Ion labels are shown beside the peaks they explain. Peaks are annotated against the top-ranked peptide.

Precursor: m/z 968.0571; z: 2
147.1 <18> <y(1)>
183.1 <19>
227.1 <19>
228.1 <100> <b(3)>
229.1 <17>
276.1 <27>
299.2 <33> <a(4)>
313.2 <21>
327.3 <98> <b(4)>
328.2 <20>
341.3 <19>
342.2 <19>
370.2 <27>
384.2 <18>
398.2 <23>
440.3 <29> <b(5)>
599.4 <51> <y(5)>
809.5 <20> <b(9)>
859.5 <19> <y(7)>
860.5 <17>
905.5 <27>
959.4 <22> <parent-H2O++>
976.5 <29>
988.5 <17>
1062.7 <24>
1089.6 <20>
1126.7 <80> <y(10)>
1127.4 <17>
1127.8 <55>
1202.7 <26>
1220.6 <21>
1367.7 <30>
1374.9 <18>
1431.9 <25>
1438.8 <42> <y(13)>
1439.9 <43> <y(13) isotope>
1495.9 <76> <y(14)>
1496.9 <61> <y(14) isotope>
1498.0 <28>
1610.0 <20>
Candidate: GAVVIGPNTPGIM(ox)IPELIK
Confidence: high, 90%
Molecular formula: C88H151N21O25S | Mass error: +4.4 ppm | Intensity explained: 53% | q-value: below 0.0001 | From protein: Succinate--CoA ligase [ADP-forming] subunit alpha (sucD, A9A4P2) | Position in protein: 128-146 | Organism: Nitrosopumilus maritimus | Precursor neutral mass: 1934.100 Da | Order taken from the database: G1-V3, P7-T9, P10-I12, M13-I14, P15-I18

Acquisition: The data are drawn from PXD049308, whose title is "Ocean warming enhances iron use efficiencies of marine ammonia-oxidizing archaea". Sample species: Nitrosopumilus maritimus SCM1. Recorded for this sample: strain: SCM1; material: whole cells; medium: trace metal clean medium with 1 mM ammonia. Protease used: trypsin. Instrument of acquisition: Orbitrap Fusion. Fragment m/z values are accurate only to about 0.5.